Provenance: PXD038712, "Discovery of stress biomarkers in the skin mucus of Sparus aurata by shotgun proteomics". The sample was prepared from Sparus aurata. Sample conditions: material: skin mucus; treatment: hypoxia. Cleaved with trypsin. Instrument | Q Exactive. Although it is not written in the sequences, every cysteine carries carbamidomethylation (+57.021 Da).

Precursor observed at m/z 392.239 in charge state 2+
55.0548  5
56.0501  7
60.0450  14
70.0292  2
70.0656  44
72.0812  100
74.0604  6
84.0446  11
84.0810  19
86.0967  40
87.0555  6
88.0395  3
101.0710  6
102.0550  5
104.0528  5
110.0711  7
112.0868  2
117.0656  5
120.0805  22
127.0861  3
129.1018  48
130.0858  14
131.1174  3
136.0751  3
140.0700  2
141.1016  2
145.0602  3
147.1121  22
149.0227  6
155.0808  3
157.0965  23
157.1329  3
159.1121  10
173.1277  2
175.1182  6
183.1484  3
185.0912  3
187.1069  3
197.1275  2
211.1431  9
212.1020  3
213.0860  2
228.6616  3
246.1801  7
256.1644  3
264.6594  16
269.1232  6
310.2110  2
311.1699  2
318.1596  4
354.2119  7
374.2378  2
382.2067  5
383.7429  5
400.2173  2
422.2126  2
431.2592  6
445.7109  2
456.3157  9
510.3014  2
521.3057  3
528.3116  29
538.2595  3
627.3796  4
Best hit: GVVPGGGLK, almost certain
Modified residues: none | Chemical formula: C35H62N10O10 | Monoisotopic mass: 782.4650 Da | Bond coverage: 5 of 8 | Organism: Sparus aurata | Neutral mass: 782.463 Da | Residues whose order the peaks leave open: G1-V2, G6-L8
Annotated peaks:
70.0656,Imm-P
72.0812,Imm-V
84.0810,Imm-K-17
86.0967,Imm-L/I
127.0861,int PG-28
129.1018,a2
130.0858,y1-17
147.1121,y1
155.0808,int PG
157.0965,b2
197.1275,int VP
212.1020,int PGG
256.1644,b3
264.6594,y6(2+)
269.1232,int PGGG
311.1699,int VPGG
374.2378,y4
382.2067,int PGGGL
431.2592,y5
528.3116,y6
627.3796,y7